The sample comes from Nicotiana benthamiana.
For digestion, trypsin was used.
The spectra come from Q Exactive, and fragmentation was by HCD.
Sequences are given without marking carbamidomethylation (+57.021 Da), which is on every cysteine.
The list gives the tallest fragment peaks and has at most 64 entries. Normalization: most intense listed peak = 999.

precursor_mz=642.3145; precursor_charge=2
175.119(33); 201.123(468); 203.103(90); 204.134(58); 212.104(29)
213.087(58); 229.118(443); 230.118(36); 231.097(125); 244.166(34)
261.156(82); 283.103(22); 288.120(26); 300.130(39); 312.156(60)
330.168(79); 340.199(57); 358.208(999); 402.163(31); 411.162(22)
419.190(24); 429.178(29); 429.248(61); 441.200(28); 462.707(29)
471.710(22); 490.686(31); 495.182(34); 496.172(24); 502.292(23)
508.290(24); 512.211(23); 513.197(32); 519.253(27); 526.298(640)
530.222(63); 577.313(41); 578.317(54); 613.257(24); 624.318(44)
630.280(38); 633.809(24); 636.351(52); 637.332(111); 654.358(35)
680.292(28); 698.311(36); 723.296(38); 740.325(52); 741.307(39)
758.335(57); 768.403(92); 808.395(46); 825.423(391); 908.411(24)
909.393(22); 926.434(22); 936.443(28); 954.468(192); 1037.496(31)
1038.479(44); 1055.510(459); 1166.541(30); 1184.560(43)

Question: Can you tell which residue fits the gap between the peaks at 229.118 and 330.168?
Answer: The gap amounts to 101.050; the matching residue is threonine (T) at residue mass 101.048.

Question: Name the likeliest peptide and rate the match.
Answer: VETEGNQPAPGGK
Confidence: 99%

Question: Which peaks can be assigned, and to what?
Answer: {"y2": 204.134, "y3": 261.156, "y4": 358.208, "y5": 429.248, "y6": 526.298, "y7": 654.358, "y8": 768.403, "y9": 825.423, "y10": 954.468, "y11": 1055.510, "y12": 1184.560, "b2": 229.118, "b3": 330.168, "b6": 630.280, "b7": 758.335, "b9": 926.434, "y4-H2O": 340.199, "y7-NH3": 637.332, "y9-NH3": 808.395, "y10-H2O": 936.443, "y11-H2O": 1037.496, "y11-NH3": 1038.479, "y11-H2O++": 519.253, "y12-H2O": 1166.541, "b3-H2O": 312.156, "b4-H2O": 441.200, "b6-NH3": 613.257, "b7-H2O": 740.325, "b7-NH3": 741.307, "b9-H2O": 908.411, "b9-NH3": 909.393, "a2": 201.123, "precursor-NH3++": 633.809, "int. ET-CO": 203.103, "int. PGG": 212.104, "int. ET-H2O": 213.087, "int. ET": 231.097, "int. TEG": 288.120, "int. GNQ": 300.130, "int. TEGN": 402.163, "int. EGNQ": 429.178}